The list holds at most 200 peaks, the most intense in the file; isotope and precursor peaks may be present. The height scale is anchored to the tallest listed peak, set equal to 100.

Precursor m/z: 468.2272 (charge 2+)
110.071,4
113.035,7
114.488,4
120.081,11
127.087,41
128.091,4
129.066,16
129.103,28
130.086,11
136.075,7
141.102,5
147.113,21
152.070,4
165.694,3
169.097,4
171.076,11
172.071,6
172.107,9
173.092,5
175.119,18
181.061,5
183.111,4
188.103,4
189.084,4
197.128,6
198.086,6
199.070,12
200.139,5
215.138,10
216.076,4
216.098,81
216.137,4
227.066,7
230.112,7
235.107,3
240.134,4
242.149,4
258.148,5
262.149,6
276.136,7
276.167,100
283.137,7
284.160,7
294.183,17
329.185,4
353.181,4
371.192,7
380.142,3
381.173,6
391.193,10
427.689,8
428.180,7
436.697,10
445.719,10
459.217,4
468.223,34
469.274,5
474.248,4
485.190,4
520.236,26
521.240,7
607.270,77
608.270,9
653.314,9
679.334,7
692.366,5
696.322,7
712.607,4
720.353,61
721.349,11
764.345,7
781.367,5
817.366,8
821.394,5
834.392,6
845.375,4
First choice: TNLSEDTR (confidence 0.99)
Mods: none
Elemental formula: C36H62N12O17
Monoisotopic mass: 934.4356 Da
Backbone bonds with an ion: 7 of 7
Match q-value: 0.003
Organism: Homo sapiens
Matched peaks: 175.12 = y1, 188.10 = a2, 198.09 = b2-H2O, 199.07 = b2-NH3, 216.10 = b2, 276.17 = y2, 329.19 = b3, 391.19 = y3, 459.22 = precursor-H2O²⁺, 468.22 = precursor²⁺, 520.24 = y4, 521.24 = y4 M+1, 607.27 = y5, 608.27 = y5 M+1, 720.35 = y6, 817.37 = y7-NH3, 834.39 = y7

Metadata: The analysed material came from Homo sapiens. Peptides were generated by digestion with trypsin. Run on LTQ Orbitrap, fragmented with HCD.